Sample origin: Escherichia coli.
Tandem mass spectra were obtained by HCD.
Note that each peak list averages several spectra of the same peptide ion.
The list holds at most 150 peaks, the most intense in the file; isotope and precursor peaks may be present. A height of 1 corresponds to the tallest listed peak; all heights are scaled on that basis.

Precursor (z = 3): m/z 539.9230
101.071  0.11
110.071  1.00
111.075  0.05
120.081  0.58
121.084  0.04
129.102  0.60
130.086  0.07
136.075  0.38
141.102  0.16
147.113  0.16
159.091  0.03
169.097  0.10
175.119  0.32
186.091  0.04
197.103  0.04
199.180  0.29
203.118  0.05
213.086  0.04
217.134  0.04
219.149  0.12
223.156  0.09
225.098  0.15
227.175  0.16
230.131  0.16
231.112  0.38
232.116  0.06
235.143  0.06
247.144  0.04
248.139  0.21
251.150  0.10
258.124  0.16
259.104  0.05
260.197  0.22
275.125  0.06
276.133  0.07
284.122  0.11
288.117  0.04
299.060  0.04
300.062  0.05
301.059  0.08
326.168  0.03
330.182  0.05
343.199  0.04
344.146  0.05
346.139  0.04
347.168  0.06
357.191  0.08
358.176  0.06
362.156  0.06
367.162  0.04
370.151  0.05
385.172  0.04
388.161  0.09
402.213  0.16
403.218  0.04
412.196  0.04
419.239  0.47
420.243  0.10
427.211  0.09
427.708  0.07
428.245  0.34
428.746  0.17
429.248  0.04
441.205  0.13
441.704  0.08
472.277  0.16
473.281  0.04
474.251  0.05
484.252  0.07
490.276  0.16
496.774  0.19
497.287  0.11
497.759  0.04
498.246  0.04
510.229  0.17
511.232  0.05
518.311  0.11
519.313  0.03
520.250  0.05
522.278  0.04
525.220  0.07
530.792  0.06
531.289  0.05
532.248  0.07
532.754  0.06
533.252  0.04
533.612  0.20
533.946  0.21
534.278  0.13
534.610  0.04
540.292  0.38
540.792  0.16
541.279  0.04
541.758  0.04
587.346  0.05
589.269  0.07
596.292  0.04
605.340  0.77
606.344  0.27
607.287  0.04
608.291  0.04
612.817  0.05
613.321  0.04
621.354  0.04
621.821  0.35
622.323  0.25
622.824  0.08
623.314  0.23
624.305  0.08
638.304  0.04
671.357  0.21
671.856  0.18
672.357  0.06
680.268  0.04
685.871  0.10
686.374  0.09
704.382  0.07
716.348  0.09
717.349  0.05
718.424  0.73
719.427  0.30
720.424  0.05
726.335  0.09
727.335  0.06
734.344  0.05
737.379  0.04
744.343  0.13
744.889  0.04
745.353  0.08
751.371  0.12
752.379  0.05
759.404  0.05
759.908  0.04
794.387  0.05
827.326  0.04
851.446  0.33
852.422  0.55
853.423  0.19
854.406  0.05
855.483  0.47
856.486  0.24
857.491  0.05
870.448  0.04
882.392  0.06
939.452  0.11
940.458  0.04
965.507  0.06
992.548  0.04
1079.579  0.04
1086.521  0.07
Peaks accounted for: 147.113 is y1, 260.197 is y2, 472.277 is y4, 852.422 is y7, 939.452 is y8, 1086.521 is y9, 169.097 is b2, 284.122 is b3, 385.172 is b4, 129.102 is y1-H2O, 130.086 is y1-NH3, 367.162 is b4-H2O, 141.102 is a2, 288.117 is internal ADT, 326.168 is internal PDL, 101.071 is Q immonium, 110.071 is H immonium, 120.081 is F immonium, 111.075 is H immonium isotope, 121.084 is F immonium isotope, 473.281 is y4 isotope, 853.423 is y7 isotope, 940.458 is y8 isotope
ID: PADTFFSDQHPDLK
Match confidence: very high
Modifications: none | Formula: C73H104N18O24 | Calculated monoisotopic mass: 1616.7471 Da | Share of listed intensity explained: 23%